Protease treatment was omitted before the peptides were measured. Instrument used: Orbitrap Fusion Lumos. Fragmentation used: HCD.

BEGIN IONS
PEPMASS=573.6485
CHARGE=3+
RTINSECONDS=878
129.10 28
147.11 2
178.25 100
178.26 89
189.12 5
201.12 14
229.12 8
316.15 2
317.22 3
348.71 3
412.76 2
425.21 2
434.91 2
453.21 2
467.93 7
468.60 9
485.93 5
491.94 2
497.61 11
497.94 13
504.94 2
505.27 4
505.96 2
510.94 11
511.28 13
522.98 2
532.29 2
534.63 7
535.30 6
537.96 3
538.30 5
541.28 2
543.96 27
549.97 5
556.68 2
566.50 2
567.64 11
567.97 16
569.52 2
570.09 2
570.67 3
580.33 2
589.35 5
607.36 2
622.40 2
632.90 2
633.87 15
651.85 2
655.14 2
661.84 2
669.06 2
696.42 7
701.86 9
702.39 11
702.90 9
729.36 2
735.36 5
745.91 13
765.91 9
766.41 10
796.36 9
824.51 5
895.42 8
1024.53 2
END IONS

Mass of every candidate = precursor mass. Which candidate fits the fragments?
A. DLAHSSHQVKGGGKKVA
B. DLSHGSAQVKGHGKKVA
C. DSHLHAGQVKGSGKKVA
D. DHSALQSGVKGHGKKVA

B: DLSHGSAQVKGHGKKVA.

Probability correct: 99%
Annotation: 567.97 prec-NH3+++, 633.87 y13++, 201.12 a2, 497.94 y15+++ M+1, 745.91 y15++, 567.64 prec-H2O+++, 497.61 y15+++, 702.39 y14++, 766.41 b15++ M+1, 701.86 b14++, 796.36 b8, 468.60 y14+++, 765.91 b15++, 895.42 b9, 229.12 b2, 696.42 y7, 535.30 y16+++, 189.12 y2, 824.51 y8, 317.22 y3, 348.71 y7++, 316.15 b3, 425.21 a4, 412.76 y8++, 453.21 b4